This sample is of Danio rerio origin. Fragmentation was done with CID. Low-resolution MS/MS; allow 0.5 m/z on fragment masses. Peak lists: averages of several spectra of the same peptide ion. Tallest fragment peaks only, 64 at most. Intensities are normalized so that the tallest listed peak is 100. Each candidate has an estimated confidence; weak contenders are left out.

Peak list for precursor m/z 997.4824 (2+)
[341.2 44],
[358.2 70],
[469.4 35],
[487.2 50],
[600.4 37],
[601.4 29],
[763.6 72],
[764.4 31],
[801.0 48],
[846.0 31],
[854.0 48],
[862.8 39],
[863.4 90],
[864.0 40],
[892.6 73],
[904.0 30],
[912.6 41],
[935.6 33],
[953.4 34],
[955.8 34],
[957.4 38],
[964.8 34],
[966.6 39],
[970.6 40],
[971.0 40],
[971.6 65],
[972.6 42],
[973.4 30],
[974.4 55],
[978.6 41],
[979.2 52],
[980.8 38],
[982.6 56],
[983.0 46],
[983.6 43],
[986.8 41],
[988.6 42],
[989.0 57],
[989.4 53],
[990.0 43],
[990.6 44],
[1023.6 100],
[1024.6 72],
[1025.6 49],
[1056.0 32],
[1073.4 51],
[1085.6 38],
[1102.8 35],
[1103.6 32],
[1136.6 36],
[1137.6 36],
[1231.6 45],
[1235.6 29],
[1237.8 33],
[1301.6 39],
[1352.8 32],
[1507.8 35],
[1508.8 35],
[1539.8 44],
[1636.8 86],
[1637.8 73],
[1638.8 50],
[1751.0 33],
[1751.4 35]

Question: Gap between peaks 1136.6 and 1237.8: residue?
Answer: It works out to 101.2, which fits threonine (T) (residue mass 101.0).

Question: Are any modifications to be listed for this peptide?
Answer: No, none.

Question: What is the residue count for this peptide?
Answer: 17 residues.

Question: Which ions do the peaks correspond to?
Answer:
358.2: y3 +NPK
487.2: y4 +E
600.4: y5 +L
763.6: y6 +Y
892.6: y7 +E
1023.6: y8 +M
1136.6: y9 +L
1237.8: y10 +T
1352.8: y11 +D
912.6: y15(2+)
971.6: b9
1231.6: b11 +ME
1507.8: b13 +YL
1636.8: b14 +E
1751.0: b15 +N
988.6: precursor-H2O(2+)
764.4: y6 M+1
972.6: b9 M+1
1024.6: y8 M+1
1508.8: b13 M+1
1637.8: b14 M+1

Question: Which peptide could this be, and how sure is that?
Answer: {"GIVWGEDTLMEYLENPK": "99%"}

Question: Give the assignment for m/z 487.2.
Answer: At m/z 487.2: y4, corresponding to the last 4 residues (ENPK), charge 1+.

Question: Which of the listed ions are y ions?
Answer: y3, y4, y5, y6, y7, y8, y9, y10, y11 and y15.

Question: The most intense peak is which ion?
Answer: m/z 1023.6: y8, the last 8 residues (MEYLENPK), charge 1+.

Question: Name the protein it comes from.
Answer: Cytochrome c (cyc, Q6IQM2), residues 57 to 73.